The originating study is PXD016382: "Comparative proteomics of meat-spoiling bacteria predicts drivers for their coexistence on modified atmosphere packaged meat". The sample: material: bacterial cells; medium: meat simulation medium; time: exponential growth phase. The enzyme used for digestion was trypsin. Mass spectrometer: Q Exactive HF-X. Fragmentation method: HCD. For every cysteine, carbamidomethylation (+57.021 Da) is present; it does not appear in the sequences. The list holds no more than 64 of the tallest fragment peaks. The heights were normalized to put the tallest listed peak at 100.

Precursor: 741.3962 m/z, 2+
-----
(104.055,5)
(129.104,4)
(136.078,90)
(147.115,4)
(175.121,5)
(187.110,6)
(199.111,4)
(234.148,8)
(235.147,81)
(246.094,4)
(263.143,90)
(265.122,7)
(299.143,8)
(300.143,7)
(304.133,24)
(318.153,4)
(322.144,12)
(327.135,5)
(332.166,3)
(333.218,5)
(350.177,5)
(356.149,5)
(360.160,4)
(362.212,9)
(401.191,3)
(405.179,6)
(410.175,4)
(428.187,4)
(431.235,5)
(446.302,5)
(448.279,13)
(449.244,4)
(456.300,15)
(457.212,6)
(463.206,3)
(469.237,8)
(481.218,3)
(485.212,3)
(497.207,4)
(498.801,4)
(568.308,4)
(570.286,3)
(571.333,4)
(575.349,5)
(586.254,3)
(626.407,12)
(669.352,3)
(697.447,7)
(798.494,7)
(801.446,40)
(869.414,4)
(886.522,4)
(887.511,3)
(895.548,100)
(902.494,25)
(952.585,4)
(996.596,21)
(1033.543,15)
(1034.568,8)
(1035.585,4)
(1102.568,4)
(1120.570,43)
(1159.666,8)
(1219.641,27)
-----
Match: VYVSMTPEELVSK [0.90]
Elemental formula: C66H108N14O22S | Calculated monoisotopic mass: 1480.7483 Da | Backbone bonds with an ion: 10 of 12 | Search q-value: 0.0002
Interpreted peaks:
-----
(104.055,5) imm(M)
(129.104,4) y1-H2O
(136.078,90) imm(Y)
(147.115,4) y1
(175.121,5) ?
(187.110,6) int(VS)
(199.111,4) int(TP)
(234.148,8) y2
(235.147,81) a2
(246.094,4) ?
(263.143,90) b2
(265.122,7) ?
(299.143,8) ?
(300.143,7) int(VSM-H2O)
(304.133,24) ?
(318.153,4) int(VSM)
(322.144,12) ?
(327.135,5) ?
(332.166,3) int(YVS-H2O)
(333.218,5) y3
(350.177,5) int(YVS)
(356.149,5) int(PEE)
(360.160,4) ?
(362.212,9) b3
(401.191,3) ?
(405.179,6) ?
(410.175,4) ?
(428.187,4) ?
(431.235,5) b4-H2O
(446.302,5) y4
(448.279,13) ?
(449.244,4) b4
(456.300,15) ?
(457.212,6) ?
(463.206,3) ?
(469.237,8) int(PEEL)
(481.218,3) int(YVSM)
(485.212,3) ?
(497.207,4) ?
(498.801,4) ?
(568.308,4) int(PEELV)
(570.286,3) ?
(571.333,4) ?
(575.349,5) y5
(586.254,3) ?
(626.407,12) ?
(669.352,3) ?
(697.447,7) ?
(798.494,7) ?
(801.446,40) y7
(869.414,4) ?
(886.522,4) ?
(887.511,3) ?
(895.548,100) ?
(902.494,25) y8
(952.585,4) ?
(996.596,21) ?
(1033.543,15) y9
(1034.568,8) ?
(1035.585,4) ?
(1102.568,4) y10-H2O
(1120.570,43) y10
(1159.666,8) ?
(1219.641,27) y11
-----
Probable co-eluting peptide: ASYYTPTAGLPALR (2+, m/z 740.90): y1 = 175.121, b3 = 322.144, y4 = 456.300, b4 = 485.212, b5 = 586.254, y6 = 626.407, y7 = 697.447, y8 = 798.494, y9 = 895.548, y10 = 996.596, y11 = 1159.666